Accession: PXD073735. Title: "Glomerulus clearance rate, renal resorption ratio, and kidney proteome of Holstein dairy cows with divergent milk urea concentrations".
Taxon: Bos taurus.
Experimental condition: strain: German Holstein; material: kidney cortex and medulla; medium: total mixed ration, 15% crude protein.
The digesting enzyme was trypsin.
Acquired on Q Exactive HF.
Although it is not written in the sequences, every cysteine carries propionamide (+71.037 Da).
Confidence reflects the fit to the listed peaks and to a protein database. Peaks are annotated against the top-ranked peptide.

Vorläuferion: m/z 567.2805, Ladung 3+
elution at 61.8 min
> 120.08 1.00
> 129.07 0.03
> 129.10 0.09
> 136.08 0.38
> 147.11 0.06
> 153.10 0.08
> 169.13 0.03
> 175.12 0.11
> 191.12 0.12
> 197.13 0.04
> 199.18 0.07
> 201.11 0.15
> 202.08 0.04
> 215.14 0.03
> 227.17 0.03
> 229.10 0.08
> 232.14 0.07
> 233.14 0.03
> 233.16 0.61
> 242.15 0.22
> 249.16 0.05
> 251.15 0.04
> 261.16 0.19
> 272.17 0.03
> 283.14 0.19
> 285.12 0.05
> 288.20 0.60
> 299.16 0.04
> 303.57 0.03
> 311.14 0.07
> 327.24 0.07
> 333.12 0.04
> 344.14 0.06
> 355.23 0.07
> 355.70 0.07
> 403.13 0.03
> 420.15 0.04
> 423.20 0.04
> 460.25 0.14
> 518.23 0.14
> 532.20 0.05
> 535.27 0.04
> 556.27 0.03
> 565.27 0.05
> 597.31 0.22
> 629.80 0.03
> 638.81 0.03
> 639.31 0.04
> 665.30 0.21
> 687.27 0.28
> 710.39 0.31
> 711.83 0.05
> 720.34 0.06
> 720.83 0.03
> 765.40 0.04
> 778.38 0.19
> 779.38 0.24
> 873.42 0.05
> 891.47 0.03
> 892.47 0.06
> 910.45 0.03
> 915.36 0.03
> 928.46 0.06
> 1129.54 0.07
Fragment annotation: 120.08 [Imm-F], 136.08 [Imm-Y], 175.12 [y(1)], 202.08 [internal-SN], 233.16 [a(2)], 251.15 [internal-LH], 261.16 [b(2)], 283.14 [internal-YF-CO], 288.20 [y(2)], 299.16 [y(5)^2+], 311.14 [internal-YF], 333.12 [internal-NW[+31.9898]], 355.70 [y(6)^2+], 420.15 [internal-SNW[+31.9898]], 423.20 [internal-LHGD], 460.25 [y(4)], 556.27 [y(9)-H2O^2+], 565.27 [y(9)^2+], 597.31 [y(5)], 629.80 [y(10)-H2O^2+], 638.81 [y(10)^2+], 639.31 [y(10)^2+ isotope], 710.39 [y(6)], 720.34 [y(11)^2+], 910.45 [y(7)-H2O], 928.46 [y(7)], 1129.54 [y(9)]
Possible sequences:
1. FLYFSNW[+31.9898]LHGDLR (prob. 0.90)
Molecular formula: C81H110N20O21 | Calculated mass: 1698.8154 Da | Explained intensity: 61% | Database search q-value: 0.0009 | Protein match: Methanethiol oxidase (SELENBP1, Q2KJ32) | Observed mass: 1698.820 Da | Order not shown by the fragments: F1-L2, S5-N6, G10-D11